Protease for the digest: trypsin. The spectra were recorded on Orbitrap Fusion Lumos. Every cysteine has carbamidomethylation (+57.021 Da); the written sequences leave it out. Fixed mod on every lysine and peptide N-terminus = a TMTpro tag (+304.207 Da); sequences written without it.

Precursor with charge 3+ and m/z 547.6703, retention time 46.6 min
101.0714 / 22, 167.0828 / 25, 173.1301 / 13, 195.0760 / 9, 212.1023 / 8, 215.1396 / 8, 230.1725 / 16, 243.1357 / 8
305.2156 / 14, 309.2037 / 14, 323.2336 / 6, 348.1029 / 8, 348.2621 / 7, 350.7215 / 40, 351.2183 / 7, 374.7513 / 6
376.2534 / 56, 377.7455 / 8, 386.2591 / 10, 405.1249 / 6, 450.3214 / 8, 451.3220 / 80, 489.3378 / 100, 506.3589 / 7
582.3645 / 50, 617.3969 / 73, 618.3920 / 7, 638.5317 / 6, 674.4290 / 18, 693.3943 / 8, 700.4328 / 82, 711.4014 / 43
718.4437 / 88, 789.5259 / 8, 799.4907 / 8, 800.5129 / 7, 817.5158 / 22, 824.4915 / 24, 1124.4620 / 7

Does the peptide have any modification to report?
No, none.

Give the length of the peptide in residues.
Residue count: 9.

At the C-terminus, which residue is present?
That is lysine (K).

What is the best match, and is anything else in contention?
#1 ALQTVIEMK - 99%

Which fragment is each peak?
451.3220 y1+, 582.3645 y2+, 711.4014 y3+, 824.4915 y4+, 376.2534 b1+, 489.3378 b2+, 617.3969 b3+, 718.4437 b4+, 817.5158 b5+, 693.3943 y3-H2O+, 700.4328 b4-H2O+, 348.2621 a1+, 215.1396 int IE-CO, 243.1357 int IE, 101.0714 Q immonium, 305.2156 tag ion

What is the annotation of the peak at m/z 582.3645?
The signal at m/z 582.3645 is annotated y2+: the last 2 residues (MK), charge 1+.